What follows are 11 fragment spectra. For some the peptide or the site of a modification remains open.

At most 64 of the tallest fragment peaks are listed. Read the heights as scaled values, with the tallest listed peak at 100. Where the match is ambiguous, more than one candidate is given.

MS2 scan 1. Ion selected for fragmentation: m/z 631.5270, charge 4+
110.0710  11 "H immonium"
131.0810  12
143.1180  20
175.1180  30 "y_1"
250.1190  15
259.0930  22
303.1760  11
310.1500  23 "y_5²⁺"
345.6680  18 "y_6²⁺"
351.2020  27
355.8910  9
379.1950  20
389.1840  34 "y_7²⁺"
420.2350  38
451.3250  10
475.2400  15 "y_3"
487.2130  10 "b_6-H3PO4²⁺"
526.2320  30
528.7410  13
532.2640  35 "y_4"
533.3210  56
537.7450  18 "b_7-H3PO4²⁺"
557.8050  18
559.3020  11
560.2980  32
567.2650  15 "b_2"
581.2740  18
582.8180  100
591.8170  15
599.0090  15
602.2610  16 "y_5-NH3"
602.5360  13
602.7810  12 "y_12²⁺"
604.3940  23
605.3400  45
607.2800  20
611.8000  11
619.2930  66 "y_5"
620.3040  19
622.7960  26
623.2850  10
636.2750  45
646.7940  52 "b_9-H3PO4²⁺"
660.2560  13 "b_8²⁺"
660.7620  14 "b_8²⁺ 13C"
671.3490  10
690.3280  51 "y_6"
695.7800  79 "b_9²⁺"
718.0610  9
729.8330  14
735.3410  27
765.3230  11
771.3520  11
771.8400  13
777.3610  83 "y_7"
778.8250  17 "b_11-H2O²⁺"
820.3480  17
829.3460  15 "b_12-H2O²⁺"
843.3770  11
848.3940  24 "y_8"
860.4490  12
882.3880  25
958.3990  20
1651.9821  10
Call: [iTRAQ8plex]-M[Oxidation]DES[Phospho]AHTFAPSTASASGHYR
Estimated confidence: high
Other contenders: n/a
Matched intensity: 42% | Backbone bonds with an ion: 10 of 19 | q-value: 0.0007 | Taxon: Phaeodactylum tricornutum

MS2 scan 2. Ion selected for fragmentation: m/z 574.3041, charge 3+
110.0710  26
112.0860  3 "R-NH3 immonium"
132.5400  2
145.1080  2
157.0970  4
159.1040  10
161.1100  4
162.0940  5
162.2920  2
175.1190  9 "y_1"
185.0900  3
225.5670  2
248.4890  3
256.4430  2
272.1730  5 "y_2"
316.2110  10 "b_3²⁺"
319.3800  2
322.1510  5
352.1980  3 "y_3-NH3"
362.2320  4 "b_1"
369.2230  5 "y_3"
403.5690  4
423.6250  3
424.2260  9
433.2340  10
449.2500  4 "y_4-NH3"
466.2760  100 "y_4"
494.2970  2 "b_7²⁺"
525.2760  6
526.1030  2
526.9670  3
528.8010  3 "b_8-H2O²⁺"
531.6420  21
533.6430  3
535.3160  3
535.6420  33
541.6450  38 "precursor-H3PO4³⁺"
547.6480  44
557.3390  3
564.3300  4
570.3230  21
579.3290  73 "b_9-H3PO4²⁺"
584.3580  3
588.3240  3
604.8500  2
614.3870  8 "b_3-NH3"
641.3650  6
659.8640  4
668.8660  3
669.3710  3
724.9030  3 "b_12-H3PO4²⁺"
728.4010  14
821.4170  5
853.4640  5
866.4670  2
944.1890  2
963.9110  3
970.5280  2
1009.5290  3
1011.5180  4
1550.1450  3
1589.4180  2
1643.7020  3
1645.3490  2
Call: [iTRAQ8plex]-GLRPASTST[Phospho]PPPR
Estimated confidence: low
Other contenders: [iTRAQ8plex]-GLRPASTS[Phospho]TPPPR (low)
Positional isomers that this scan does not fully resolve.
Taxon: Phaeodactylum tricornutum

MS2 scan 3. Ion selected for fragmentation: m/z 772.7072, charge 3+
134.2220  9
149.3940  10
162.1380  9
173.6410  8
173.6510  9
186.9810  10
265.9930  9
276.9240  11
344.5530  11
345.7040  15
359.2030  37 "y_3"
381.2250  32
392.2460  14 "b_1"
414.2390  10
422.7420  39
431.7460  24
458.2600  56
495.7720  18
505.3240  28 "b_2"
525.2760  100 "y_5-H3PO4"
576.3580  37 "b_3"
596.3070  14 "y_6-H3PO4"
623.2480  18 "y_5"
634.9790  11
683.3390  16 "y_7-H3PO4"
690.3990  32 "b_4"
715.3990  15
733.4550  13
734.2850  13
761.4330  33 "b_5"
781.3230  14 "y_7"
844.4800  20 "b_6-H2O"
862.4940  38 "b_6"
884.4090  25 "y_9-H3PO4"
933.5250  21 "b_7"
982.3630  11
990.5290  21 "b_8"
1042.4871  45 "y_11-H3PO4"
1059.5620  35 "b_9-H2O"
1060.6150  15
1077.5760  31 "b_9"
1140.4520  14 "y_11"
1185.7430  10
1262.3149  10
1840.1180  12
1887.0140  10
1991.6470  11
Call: [iTRAQ8plex]-SIANATAGSVSASNSAPS[Phospho]PSR
Estimated confidence: very high
Other contenders: n/a
Matched intensity: 59% | Backbone bonds with an ion: 13 of 20 | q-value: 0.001 | Taxon: Phaeodactylum tricornutum

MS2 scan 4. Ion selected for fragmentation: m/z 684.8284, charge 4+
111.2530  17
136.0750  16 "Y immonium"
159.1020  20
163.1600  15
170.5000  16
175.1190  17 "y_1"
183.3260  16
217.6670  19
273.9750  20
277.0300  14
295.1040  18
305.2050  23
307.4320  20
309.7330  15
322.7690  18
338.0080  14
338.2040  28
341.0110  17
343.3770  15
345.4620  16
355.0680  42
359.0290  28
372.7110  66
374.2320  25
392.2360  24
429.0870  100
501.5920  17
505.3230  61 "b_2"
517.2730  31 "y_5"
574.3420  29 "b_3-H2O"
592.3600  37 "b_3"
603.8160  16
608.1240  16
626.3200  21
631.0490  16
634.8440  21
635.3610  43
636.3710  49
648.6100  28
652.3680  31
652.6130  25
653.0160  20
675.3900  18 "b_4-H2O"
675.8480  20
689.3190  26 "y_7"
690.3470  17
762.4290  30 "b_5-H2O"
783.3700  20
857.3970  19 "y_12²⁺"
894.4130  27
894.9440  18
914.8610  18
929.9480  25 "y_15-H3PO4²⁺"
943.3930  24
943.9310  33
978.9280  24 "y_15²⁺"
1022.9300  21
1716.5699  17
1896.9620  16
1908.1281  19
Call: [iTRAQ8plex]-SISTSADGTYK[iTRAQ8plex]M[Oxidation]T[Phospho]GDTGSPR
Estimated confidence: very low
Other contenders: [iTRAQ8plex]-SISTSADGT[Phospho]YK[iTRAQ8plex]M[Oxidation]TGDTGSPR (very low); [iTRAQ8plex]-SISTSADGTY[Phospho]K[iTRAQ8plex]M[Oxidation]TGDTGSPR (very low); [iTRAQ8plex]-SISTS[Phospho]ADGTYK[iTRAQ8plex]M[Oxidation]TGDTGSPR (very low)
Positional isomers that this scan does not fully resolve.

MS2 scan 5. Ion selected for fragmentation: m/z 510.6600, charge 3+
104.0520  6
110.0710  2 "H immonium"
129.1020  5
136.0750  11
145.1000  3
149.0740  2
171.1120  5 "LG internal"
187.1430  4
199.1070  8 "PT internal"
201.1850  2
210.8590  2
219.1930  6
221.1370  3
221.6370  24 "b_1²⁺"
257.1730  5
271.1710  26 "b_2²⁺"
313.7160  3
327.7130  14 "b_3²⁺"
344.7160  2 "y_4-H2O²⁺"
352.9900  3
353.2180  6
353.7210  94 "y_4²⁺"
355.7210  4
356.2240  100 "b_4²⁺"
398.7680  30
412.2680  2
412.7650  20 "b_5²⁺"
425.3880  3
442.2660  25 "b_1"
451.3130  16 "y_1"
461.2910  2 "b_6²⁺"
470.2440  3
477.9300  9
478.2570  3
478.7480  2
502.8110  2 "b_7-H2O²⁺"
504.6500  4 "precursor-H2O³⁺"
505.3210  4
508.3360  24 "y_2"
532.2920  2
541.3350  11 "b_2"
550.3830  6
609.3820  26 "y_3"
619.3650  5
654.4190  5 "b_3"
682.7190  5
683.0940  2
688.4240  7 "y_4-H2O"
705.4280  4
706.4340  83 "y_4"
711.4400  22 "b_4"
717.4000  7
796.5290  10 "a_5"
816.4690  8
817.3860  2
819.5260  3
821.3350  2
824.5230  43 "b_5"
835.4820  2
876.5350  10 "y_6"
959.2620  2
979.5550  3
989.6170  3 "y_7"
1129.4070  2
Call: [iTRAQ8plex]-HVLGLPTGK[iTRAQ8plex]
Estimated confidence: very high
Other contenders: n/a
Matched intensity: 77% | Backbone bonds with an ion: 8 of 8 | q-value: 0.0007 | Taxon: Phaeodactylum tricornutum

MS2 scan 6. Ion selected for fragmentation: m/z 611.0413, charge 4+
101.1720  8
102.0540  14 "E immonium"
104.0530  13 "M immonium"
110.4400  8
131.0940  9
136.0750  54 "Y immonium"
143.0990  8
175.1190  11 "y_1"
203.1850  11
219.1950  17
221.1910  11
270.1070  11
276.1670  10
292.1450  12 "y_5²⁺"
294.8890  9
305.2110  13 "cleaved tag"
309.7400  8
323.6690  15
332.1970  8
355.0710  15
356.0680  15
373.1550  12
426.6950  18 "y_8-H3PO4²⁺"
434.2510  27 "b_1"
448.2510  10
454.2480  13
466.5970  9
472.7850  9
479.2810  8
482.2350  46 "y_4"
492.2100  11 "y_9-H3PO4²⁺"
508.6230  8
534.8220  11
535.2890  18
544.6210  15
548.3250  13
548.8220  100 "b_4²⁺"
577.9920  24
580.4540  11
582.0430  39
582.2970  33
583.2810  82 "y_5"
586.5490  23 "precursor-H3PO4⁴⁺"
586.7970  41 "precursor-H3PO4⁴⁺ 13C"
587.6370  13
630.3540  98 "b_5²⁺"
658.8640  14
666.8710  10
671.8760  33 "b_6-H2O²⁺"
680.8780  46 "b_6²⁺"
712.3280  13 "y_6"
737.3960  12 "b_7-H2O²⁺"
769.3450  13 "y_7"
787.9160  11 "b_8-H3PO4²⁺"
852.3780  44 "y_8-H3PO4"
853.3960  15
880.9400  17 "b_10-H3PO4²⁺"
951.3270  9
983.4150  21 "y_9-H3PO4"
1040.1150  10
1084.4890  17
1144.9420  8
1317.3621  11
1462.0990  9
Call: [iTRAQ8plex]-ETEK[iTRAQ8plex]YTMT[Phospho]GETGSYR
Estimated confidence: very high
Other contenders: n/a
Matched intensity: 60% | Backbone bonds with an ion: 9 of 14 | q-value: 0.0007 | Taxon: Phaeodactylum tricornutum

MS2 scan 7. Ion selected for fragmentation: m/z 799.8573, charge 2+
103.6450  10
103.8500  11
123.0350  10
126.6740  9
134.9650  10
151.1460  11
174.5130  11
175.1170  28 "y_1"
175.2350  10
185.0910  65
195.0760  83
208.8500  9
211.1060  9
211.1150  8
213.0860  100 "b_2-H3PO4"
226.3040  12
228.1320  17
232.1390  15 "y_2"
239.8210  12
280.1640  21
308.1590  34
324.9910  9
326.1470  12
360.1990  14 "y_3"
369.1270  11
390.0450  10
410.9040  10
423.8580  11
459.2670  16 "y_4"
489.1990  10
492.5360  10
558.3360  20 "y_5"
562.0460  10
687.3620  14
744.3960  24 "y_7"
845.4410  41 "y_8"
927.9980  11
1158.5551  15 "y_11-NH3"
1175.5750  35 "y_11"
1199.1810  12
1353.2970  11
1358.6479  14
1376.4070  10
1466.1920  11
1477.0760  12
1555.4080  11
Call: [Acetyl]-S[Phospho]TINSETGEVVQGR
Estimated confidence: moderate
Other contenders: [Acetyl]-STINS[Phospho]ETGEVVQGR (very low); [Acetyl]-ST[Phospho]INSETGEVVQGR (very low)
Positional isomers that this scan does not fully resolve.
Taxon: Phaeodactylum tricornutum

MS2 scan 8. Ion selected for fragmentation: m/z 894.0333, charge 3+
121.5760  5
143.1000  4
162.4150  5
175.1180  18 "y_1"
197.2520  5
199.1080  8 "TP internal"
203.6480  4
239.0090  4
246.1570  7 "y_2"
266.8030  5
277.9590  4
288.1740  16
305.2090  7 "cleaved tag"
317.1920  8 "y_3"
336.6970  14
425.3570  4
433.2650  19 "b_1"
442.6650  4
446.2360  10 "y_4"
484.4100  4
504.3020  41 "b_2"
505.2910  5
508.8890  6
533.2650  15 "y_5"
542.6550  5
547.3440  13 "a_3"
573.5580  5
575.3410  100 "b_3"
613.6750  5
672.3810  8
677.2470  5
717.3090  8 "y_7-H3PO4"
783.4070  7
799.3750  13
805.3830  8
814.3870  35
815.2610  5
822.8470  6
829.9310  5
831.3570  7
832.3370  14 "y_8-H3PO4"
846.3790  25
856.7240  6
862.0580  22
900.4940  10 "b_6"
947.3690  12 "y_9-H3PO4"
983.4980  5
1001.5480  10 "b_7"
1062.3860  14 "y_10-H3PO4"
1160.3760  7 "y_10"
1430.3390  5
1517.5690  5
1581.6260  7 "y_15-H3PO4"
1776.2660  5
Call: [iTRAQ8plex]-QAAPPMTPTSSM[Oxidation]DDDS[Phospho]DSEAAR
Estimated confidence: high
Other contenders: n/a
Matched intensity: 54% | Backbone bonds with an ion: 11 of 21 | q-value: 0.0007 | Taxon: Phaeodactylum tricornutum

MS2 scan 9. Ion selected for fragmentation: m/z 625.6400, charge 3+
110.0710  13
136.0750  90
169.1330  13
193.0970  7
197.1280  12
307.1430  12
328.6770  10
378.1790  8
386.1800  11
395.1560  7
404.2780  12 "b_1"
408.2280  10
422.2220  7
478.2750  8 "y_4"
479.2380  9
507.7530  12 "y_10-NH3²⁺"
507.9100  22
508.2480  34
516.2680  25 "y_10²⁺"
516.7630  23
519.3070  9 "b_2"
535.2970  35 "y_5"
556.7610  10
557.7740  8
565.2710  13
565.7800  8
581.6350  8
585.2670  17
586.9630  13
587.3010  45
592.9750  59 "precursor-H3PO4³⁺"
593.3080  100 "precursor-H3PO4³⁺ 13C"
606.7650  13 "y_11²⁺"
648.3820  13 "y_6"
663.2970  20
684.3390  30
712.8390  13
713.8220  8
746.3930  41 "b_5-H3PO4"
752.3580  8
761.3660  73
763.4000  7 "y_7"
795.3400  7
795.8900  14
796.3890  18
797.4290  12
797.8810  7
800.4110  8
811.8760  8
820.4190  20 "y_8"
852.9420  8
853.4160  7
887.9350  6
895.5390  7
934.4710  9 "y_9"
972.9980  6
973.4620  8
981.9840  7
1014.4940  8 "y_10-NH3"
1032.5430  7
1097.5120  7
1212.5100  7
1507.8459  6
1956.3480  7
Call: [iTRAQ8plex]-VDSGT[Phospho]PNGDLGGVFR
Estimated confidence: moderate
Other contenders: [iTRAQ8plex]-VDS[Phospho]GTPNGDLGGVFR (very low)
Positional isomers that this scan does not fully resolve.
Taxon: Phaeodactylum tricornutum

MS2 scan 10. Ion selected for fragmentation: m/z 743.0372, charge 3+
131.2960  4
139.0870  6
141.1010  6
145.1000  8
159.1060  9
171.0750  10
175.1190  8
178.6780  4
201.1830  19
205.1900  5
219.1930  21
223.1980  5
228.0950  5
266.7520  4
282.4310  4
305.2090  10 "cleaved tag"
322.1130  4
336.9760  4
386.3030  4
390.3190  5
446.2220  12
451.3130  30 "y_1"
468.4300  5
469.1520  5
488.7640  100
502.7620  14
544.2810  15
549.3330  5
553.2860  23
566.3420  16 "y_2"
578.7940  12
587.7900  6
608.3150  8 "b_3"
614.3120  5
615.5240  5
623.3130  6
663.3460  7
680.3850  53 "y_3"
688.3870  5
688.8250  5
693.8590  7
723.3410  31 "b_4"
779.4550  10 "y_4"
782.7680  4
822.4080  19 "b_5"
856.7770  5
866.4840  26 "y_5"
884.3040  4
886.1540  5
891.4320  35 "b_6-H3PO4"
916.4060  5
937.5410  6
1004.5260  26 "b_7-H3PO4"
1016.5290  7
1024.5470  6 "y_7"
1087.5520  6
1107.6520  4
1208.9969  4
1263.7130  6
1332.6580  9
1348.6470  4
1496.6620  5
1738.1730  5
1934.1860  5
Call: [iTRAQ8plex]-STDDVS[Phospho]ITSASVNDK[iTRAQ8plex]
Estimated confidence: very high
Other contenders: n/a
Matched intensity: 37% | Backbone bonds with an ion: 9 of 14 | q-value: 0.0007 | Taxon: Phaeodactylum tricornutum

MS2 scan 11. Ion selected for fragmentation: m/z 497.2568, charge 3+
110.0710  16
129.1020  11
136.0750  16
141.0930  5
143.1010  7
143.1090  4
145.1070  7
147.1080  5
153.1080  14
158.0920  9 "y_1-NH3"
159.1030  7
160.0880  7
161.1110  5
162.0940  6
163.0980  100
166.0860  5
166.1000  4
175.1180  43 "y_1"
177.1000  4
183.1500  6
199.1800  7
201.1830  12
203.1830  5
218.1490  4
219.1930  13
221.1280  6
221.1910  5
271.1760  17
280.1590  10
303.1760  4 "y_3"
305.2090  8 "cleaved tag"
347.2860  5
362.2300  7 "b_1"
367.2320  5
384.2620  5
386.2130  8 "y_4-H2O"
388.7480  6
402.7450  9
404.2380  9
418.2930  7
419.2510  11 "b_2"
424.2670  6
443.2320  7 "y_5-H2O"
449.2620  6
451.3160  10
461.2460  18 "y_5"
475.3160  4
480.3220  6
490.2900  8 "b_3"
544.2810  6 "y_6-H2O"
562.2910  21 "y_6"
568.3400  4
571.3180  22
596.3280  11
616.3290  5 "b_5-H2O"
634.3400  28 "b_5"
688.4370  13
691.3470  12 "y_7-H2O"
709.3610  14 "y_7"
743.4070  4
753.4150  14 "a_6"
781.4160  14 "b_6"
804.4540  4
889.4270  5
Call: [iTRAQ8plex]-GGASGFFTGTGAR
Estimated confidence: high
Other contenders: n/a
Matched intensity: 35% | Backbone bonds with an ion: 9 of 12 | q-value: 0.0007 | Taxon: Phaeodactylum tricornutum

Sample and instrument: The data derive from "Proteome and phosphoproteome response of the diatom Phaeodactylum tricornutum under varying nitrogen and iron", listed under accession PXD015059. The sample was sourced from Phaeodactylum tricornutum. The protease here was trypsin. Measured on LTQ Orbitrap Velos.